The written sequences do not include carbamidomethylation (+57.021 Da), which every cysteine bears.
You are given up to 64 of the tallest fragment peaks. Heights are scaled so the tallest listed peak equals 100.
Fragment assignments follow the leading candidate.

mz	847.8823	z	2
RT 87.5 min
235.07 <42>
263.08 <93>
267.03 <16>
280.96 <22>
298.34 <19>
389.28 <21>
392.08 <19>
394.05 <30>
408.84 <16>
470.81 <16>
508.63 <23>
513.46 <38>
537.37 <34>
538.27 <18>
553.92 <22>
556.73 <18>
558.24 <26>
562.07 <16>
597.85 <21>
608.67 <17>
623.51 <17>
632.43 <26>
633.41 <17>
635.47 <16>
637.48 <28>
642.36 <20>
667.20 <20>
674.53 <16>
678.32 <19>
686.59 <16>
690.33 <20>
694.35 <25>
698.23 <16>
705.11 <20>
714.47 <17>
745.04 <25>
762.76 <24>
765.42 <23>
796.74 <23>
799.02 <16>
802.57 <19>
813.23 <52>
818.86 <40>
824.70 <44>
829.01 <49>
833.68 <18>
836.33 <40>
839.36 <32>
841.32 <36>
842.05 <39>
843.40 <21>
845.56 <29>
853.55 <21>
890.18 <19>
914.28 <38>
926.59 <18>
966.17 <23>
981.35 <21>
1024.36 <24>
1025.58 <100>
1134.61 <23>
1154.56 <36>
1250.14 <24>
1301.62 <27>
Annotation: 637.48: y5 | 765.42: y6 +Q | 1025.58: y8 +PY | 513.46: y8++ | 1154.56: y9 +E | 1301.62: y10 +F | 263.08: b2 +DF | 394.05: b3 +M | 235.07: a2 | 642.36: a5 or y10-H2O++ | 839.36: parent-H2O++
Call: DFMFEPYQVYEAR (prob. 98%)
Chemical formula: C79H107N17O23S
Theoretical neutral mass: 1693.7446 Da
Precursor error: +3.2 ppm
Share of listed intensity explained: 27%
Bonds covered: 6 of 12
Species: Methylorubrum extorquens
Measured neutral mass: 1693.750 Da

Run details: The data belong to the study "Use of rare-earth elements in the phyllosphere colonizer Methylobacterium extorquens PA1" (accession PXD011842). Taxon: Methylorubrum extorquens PA1. Sample details: strain: PA1; material: bacterial cells; setting: in planta (Arabidopsis thaliana phyllosphere). Proteins were subjected to digestion with trypsin. Fragmentation was carried out by HCD, with Orbitrap Fusion as the instrument. Fragment tolerance: 0.5 m/z.